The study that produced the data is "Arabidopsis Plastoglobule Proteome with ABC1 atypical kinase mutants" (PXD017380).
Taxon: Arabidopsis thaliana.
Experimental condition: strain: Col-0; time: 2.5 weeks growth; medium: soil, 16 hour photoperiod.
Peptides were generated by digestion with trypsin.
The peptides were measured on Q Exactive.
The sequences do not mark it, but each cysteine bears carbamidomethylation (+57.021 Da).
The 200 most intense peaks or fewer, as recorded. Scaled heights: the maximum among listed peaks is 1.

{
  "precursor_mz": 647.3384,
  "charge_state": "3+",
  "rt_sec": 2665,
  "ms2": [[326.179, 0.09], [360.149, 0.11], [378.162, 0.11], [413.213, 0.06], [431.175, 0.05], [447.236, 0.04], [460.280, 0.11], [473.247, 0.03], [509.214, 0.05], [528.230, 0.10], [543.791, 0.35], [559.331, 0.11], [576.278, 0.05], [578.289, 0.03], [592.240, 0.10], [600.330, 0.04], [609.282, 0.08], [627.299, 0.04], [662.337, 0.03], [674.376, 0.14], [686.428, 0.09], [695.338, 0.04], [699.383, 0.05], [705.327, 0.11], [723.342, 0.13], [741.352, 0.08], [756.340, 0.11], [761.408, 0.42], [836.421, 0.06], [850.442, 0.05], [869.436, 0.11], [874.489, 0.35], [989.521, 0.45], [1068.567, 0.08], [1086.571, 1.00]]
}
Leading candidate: FETLSYLPDLSDVELAK
Posterior probability: 0.99
Modifications: none
Chemical formula: C89H138N18O30
Error: +5.5 ppm
Matched intensity: 72%
Bonds covered: 9 of 16
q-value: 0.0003
Observed mass: 1938.993 Da
Order not shown by the fragments: F1-T3, L4-S5, D12-V13, E14-K17
Matched peaks:
| m/z | ion |
|---|---|
| 460.280 | y4 |
| 674.376 | y6 |
| 761.408 | y7 |
| 874.489 | y8 |
| 989.521 | y9 |
| 1086.571 | y10 |
| 543.791 | y10^2+ |
| 600.330 | y11^2+ |
| 378.162 | b3 |
| 578.289 | b5 |
| 741.352 | b6 |
| 1068.567 | y10-18 |
| 473.247 | b4-18 |
| 723.342 | b6-18 |
| 836.421 | b7-18 |
| 528.230 | int. PDLSD |
| 627.299 | int. PDLSDV |